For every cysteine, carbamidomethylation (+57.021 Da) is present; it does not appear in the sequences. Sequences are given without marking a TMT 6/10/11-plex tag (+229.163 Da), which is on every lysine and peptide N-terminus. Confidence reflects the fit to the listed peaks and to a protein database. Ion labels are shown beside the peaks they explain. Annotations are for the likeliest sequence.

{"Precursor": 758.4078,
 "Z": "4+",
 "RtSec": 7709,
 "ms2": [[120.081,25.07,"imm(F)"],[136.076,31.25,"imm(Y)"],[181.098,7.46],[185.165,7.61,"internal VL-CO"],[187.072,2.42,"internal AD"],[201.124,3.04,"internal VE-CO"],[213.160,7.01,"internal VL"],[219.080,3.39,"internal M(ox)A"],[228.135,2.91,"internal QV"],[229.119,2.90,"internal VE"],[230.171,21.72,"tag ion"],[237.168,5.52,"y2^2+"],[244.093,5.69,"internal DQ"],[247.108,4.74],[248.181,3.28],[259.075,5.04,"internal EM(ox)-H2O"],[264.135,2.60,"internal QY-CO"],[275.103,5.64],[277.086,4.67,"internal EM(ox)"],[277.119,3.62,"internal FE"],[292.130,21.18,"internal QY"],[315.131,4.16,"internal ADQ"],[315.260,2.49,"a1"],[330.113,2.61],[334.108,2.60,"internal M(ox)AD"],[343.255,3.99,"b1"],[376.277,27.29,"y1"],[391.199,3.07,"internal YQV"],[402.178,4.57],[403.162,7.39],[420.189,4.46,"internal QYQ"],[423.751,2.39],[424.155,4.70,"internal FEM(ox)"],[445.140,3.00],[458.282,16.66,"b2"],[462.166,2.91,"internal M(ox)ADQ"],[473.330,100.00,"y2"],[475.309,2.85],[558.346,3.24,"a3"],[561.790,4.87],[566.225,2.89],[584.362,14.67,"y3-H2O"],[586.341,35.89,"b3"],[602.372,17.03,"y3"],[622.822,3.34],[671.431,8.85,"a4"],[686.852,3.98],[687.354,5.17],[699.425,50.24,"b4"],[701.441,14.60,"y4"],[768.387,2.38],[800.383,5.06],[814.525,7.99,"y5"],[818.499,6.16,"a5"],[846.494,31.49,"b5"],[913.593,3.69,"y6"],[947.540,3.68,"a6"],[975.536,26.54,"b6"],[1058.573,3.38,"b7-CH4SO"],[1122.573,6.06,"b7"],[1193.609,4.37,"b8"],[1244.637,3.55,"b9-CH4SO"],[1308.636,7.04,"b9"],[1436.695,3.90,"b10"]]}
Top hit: LDQLFEM(ox)ADQYQYQVVLVEPK
Posterior probability: 0.99
Monoisotopic mass: 3029.5826 Da
Intensity explained: 89%
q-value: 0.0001
From protein: 2',3'-cyclic-nucleotide 3'-phosphodiesterase (Cnp, P16330)
Protein positions: 130-150
Taxon: Mus musculus
Precursor neutral mass: 3029.602 Da

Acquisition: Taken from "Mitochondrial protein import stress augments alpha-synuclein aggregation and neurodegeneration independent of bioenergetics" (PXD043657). Sample species: Mus musculus. Sample conditions: material: spinal cord, Triton X-100 insoluble fraction; extract: 0.5% Triton X-100 insoluble fraction. Digestion of the proteins employed trypsin. Analysis was carried out on Orbitrap Fusion Lumos.